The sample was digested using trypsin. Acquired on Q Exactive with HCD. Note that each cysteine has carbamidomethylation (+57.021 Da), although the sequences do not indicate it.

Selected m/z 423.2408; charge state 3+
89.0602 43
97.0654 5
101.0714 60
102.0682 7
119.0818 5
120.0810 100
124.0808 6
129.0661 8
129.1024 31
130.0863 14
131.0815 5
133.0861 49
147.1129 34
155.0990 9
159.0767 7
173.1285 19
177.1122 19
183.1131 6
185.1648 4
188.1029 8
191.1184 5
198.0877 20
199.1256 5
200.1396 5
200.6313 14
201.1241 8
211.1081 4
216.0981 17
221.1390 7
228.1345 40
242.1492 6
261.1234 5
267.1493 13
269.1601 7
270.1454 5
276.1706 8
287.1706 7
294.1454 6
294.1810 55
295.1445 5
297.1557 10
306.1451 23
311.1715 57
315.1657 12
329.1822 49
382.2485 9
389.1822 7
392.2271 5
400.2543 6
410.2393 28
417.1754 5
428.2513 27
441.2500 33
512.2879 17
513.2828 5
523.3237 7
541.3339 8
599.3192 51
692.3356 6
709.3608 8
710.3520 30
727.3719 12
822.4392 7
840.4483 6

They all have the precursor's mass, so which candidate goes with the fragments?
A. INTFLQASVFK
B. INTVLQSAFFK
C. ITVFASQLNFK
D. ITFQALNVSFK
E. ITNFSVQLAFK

Answer: B
The number of matched b and y ions is 4 for A, 10 for B, 2 for C, 2 for D and 4 for E.

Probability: 0.99
Fragment annotation: imm. Q at 101.0714 | imm. F at 120.0810 | y1-H2O+ at 129.1024 | y1-NH3+ at 130.0863 | internal SA-CO at 131.0815 | y1+ at 147.1129 | internal SA at 159.0767 | internal TV-CO at 173.1285 | internal TV-H2O at 183.1131 | internal NT-CO at 188.1029 | internal NT-H2O at 198.0877 | a2+ at 200.1396 | internal TV at 201.1241 | b2-NH3+ at 211.1081 | internal NT at 216.0981 | b2+ at 228.1345 | internal LQ at 242.1492 | internal FF-CO at 267.1493 | y2-H2O+ at 276.1706 | y2+ at 294.1810 | internal FF at 295.1445 | internal NTV-H2O at 297.1557 | internal SAF at 306.1451 | b3-H2O+ at 311.1715 | internal NTV at 315.1657 | b3+ at 329.1822 | a4+ at 400.2543 | b4-H2O+ at 410.2393 | b4+ at 428.2513 | y3+ at 441.2500 | y4+ at 512.2879 | b5-H2O+ at 523.3237 | b5+ at 541.3339 | y5+ at 599.3192 | y6-H2O+ at 709.3608 | y6-NH3+ at 710.3520 | y6+ at 727.3719